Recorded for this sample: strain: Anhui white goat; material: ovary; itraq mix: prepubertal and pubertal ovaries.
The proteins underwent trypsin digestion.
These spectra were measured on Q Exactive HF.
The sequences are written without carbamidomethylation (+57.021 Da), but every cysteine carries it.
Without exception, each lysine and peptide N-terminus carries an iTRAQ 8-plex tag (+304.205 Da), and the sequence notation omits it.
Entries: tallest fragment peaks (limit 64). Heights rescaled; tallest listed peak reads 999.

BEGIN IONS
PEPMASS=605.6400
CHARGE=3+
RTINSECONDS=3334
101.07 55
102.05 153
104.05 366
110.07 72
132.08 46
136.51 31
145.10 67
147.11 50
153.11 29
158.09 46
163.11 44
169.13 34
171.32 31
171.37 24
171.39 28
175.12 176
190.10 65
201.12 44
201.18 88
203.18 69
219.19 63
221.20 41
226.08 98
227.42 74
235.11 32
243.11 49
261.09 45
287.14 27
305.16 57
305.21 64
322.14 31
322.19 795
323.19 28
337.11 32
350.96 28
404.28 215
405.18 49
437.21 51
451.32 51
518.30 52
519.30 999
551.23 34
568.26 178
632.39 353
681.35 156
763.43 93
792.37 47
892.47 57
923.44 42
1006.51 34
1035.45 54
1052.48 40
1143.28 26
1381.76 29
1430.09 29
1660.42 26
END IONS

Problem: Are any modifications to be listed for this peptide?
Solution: No, none.

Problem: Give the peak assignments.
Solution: 519.30 b2 | 322.19 y2 | 104.05 imm. M | 632.39 b3 | 404.28 b1 | 568.26 y4 | 175.12 y1 | 681.35 y5 | 102.05 imm. E | 763.43 b4 | 892.47 b5 | 305.16 y2-NH3 | 101.07 imm. Q | 1035.45 y8-NH3 | 437.21 y3 | 243.11 internal NQ | 792.37 y6-NH3 | 158.09 y1-NH3 | 261.09 internal ME | 923.44 y7 | 1052.48 y8 | 1006.51 b6 | 551.23 y4-NH3

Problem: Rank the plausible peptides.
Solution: VDIMENQIMDFR
Confidence: very strong, 99%

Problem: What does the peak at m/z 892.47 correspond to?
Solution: The ion observed at m/z 892.47 is b5. It represents the first 5 residues (VDIME), charge 1+.

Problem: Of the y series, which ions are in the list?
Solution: y1, y2, y3, y4, y5, y7 and y8.

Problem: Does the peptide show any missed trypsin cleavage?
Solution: No site was missed.